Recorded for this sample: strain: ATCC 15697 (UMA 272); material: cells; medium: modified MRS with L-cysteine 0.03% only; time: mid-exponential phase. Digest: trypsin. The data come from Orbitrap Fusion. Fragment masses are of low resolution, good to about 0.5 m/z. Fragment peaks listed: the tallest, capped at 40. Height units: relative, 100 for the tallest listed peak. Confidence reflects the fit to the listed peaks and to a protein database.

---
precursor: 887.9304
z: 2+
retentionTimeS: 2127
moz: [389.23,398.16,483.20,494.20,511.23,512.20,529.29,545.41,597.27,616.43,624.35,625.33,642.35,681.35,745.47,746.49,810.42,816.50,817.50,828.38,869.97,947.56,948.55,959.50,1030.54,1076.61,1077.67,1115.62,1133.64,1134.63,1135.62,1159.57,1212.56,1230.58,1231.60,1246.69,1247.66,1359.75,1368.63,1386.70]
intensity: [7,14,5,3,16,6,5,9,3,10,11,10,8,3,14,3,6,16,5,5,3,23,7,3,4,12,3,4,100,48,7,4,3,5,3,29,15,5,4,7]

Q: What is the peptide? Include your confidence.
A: EGNDLIGEMAEAGVLEK
Assignment confidence: confident, 99%
Runners-up: none found

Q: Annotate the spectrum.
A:
1133.64  y11
1134.63  y11 13C
1246.69  y12
947.56  y9
511.23  b5-H2O
816.50  y8
1247.66  y12 13C
398.16  b4-H2O
745.47  y7
1076.61  y10
624.35  b6-H2O
616.43  y6
545.41  y5
642.35  b6
1386.70  b14
948.55  y9 13C
389.23  y3
810.42  b8-H2O
828.38  b8
529.29  b5
817.50  y8 13C
1230.58  b12
1359.75  y13
1159.57  b11
1030.54  b10
1115.62  y11-H2O
1368.63  b14-H2O
1077.67  y10 13C
1212.56  b12-H2O
746.49  y7 13C
681.35  b7-H2O
1231.60  b12 13C
959.50  b9

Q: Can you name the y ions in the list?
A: y3, y5, y6, y7, y8, y9, y10, y11, y12 and y13.

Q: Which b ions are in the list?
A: b5, b6, b8, b9, b10, b11, b12 and b14.